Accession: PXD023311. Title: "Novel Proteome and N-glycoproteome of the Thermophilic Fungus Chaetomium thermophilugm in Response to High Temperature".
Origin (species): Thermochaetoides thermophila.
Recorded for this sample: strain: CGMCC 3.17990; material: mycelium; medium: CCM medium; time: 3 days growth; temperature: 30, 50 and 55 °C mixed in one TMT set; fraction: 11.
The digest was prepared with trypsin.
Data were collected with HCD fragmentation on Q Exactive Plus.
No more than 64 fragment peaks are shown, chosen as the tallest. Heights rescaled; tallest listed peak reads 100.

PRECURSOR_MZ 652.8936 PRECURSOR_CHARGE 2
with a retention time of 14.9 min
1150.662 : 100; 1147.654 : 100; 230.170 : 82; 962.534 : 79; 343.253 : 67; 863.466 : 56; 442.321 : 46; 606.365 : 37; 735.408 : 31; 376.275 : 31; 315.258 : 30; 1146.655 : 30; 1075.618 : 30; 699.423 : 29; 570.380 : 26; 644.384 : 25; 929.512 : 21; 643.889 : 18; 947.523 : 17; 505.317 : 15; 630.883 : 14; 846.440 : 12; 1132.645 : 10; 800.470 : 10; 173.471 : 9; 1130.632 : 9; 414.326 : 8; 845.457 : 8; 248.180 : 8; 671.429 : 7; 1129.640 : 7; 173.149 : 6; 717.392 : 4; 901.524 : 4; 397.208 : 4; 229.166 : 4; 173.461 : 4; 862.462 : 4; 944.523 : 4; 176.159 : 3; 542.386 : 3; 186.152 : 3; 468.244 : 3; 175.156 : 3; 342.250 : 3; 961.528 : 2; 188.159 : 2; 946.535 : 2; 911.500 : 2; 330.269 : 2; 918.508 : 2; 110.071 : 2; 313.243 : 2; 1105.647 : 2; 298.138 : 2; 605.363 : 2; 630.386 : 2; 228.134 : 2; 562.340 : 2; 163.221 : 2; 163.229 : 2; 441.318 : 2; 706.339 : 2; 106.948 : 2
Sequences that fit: {"[+229.1629]-LVQETEK[+229.1629]": "very strong, 99%"}
Mods: a TMT 6/10/11-plex tag on the N-terminus and a TMT 6/10/11-plex tag on K7
Monoisotopic mass: 1303.7753 Da
Share of listed intensity explained: 61%
Cleavages seen: 6 of 6
Source protein: L-glutamate gamma-semialdehyde dehydrogenase (CTHT_0060010, G0SEX2)
Observed mass: 1303.773 Da
Assignments:
y1: 376.275
y2: 505.317
y3: 606.365
y4: 735.408
y5: 863.466
y6: 962.534
b1: 343.253
b2: 442.321
b3: 570.380
b4: 699.423
b5: 800.470
b6: 929.512
y4-18: 717.392
y5-18: 845.457
y5-17: 846.440
y6-18: 944.523
b6-18: 911.500
a1: 315.258
a2: 414.326
a3: 542.386
a4: 671.429
precursor-18^2: 643.889
precursor-17^2: 644.384
VQ internal: 228.134
intact tag: 230.170